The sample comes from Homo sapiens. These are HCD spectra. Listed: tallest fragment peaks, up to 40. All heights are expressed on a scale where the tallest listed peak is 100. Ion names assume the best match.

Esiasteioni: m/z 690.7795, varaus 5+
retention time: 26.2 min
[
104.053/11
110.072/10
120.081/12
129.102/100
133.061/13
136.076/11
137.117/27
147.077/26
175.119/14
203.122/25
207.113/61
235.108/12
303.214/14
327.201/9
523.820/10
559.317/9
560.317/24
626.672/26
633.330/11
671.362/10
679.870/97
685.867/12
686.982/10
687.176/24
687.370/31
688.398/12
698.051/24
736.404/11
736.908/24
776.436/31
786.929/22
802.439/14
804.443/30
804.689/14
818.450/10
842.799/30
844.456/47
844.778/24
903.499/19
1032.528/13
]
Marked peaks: 679.870 (y11++); 207.113 (a2); 844.456 (y21+++); 560.317 (y4); 736.908 (y12++ 13C); 687.176 (precursor-NH3^5); 786.929 (y13++); 903.499 (y7); 175.119 (y1); 303.214 (y2); 802.439 (y6); 1032.528 (y8); 120.081 (F immonium); 235.108 (b2); 736.404 (y12++); 686.982 (precursor-H2O^5); 523.820 (b9++); 671.362 (y11-NH3++); 327.201 (internal PTK)
Matches:
  SFDKAKLKKTETQEKNTLPTKETIEQEKR with an M+1 precursor | about even
  SFDKAKLKKTETQEKN[Deamidated]TLPTKETIEQEKR | less likely
Protein match: Thymosin beta-10 (TMSB10, P63313) | Organism: Homo sapiens